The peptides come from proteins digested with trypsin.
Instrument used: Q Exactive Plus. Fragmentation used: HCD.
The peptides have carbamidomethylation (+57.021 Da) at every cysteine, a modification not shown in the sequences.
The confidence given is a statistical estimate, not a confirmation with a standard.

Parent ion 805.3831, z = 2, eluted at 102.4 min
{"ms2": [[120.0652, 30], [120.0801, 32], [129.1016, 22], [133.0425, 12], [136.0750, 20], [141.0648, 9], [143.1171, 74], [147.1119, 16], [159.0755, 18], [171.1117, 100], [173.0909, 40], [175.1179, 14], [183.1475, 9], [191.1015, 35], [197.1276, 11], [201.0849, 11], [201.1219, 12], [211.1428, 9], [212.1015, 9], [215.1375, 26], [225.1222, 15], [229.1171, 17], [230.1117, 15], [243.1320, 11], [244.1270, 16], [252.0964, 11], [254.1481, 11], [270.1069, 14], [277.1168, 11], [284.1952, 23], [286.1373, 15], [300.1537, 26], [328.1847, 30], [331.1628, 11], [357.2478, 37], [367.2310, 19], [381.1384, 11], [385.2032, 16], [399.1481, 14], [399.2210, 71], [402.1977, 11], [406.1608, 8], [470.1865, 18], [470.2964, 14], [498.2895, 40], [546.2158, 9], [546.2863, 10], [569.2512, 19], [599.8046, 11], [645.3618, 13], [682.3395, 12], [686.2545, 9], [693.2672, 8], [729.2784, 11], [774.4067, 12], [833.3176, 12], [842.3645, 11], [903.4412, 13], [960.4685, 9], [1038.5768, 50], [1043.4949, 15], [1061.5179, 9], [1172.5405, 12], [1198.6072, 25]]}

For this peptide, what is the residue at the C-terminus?
The residue is threonine (T).

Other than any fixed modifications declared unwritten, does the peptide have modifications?
Modifications to report: none.

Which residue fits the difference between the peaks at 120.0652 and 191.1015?
Taking the difference yields 71.0363, in agreement with alanine (A), residue mass 71.0371.

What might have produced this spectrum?
AVLDVFEEGTEASAAT, 0.99

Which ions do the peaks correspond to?
120.0652 y1, 120.0801 imm F, 141.0648 internal-GT-H2O, 143.1171 a2, 159.0755 internal-GT, 171.1117 b2, 173.0909 y2-H2O, 191.1015 y2, 201.0849 internal-EA, 201.1219 internal-LD-CO, 212.1015 internal-ASA-H2O, 229.1171 internal-LD, 230.1117 internal-ASA, 244.1270 y3-H2O, 277.1168 internal-FE, 284.1952 b3, 328.1847 internal-VLD, 331.1628 y4-H2O, 399.2210 b4, 402.1977 y5-H2O, 406.1608 internal-FEE, 470.2964 a5, 498.2895 b5, 645.3618 b6, 774.4067 b7, 903.4412 b8, 960.4685 b9, 1043.4949 b10-H2O, 1061.5179 b10, 1172.5405 b11-H2O